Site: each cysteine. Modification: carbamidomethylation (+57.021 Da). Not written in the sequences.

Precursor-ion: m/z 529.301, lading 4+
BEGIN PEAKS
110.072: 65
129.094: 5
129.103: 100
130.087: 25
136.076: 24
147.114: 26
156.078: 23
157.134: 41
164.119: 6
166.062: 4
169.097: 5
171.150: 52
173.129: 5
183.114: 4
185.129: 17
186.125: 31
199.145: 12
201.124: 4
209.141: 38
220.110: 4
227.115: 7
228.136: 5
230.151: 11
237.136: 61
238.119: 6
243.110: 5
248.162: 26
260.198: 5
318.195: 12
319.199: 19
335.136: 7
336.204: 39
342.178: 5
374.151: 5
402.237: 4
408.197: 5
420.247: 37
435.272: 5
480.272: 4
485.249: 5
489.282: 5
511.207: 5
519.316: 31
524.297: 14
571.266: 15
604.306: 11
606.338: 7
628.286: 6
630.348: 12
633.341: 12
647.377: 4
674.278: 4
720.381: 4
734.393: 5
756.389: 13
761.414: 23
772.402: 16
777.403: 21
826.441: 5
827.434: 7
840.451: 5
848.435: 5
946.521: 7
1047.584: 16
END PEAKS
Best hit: VVHVNGYGKITGKNQVTATK
Confidence in the match: 99%
PTMs: none | Theoretical neutral mass: 2113.1644 Da | From protein: Dihydrolipoyl dehydrogenase, mitochondrial (DLD, P09622) | Residues: 147-166 | Species: Homo sapiens | Precursor neutral mass: 2113.175 Da
Interpreted peaks: imm. H at 110.07; y1-H2O at 129.10; y1-NH3 at 130.09; imm. Y at 136.08; y1 at 147.11; a2 at 171.15; VT-CO internal at 173.13; VT-H2O internal at 183.11; GK internal at 186.13; b2 at 199.15; VT internal at 201.12; VH-CO internal at 209.14; QV internal at 228.14; y2-H2O at 230.15; VH internal at 237.14; NQ internal at 243.11; y2 at 248.16; b3-H2O at 318.20; y3 at 319.20; NGY internal at 335.14; b3 at 336.20; NQV internal at 342.18; y4-H2O at 402.24; y4 at 420.25; b4 at 435.27; y5 at 519.32; y10++ at 524.30; b6 at 606.34; y6-NH3 at 630.35; y6 at 647.38; y7 at 761.41; y16++ at 840.45; y10 at 1047.58

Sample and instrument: The biological source of the sample is Homo sapiens. The proteins had been digested by trypsin. Precursors were fragmented using HCD.